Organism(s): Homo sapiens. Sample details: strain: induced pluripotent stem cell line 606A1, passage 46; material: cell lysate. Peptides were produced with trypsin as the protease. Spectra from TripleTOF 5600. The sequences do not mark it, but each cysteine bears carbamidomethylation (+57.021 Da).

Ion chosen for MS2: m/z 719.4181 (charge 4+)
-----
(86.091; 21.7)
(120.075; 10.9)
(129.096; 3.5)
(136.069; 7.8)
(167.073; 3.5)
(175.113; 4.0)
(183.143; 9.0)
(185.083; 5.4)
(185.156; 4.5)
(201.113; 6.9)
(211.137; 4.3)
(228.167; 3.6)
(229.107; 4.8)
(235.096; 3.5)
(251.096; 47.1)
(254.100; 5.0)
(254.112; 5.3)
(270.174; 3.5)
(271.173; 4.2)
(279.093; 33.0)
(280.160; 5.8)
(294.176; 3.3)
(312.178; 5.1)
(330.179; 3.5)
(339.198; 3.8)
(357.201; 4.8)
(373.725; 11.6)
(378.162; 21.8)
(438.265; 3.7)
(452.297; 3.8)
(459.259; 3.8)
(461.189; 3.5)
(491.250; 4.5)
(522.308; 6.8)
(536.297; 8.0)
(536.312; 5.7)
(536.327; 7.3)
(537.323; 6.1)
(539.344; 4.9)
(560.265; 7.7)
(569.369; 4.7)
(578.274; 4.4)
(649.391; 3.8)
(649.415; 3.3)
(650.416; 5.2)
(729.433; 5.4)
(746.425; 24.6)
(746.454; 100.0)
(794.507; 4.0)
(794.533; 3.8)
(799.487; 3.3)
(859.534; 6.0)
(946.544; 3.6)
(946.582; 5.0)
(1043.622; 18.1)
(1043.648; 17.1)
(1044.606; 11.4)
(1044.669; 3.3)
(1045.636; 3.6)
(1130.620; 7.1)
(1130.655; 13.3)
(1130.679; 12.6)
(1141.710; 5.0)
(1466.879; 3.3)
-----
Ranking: {"DYVISLGVVKPLLSFISPSIPITFLR": "very likely, 90%"}
Mods: none
Precursor error: -8.3 ppm
Intensity explained: 44%
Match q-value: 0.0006
Marked peaks: {"228.167": "internal VK", "271.173": "y2-NH3", "279.093": "b2", "373.725": "y6(2+)", "378.162": "b3", "459.259": "internal PITF", "491.250": "b4", "522.308": "y9(2+)", "536.312": "y4", "560.265": "b5-H2O", "578.274": "b5", "649.415": "y5", "729.433": "y6-NH3", "746.454": "y6", "859.534": "y7", "946.582": "y8", "1043.622": "y9", "1130.655": "y10", "1466.879": "b14-H2O"}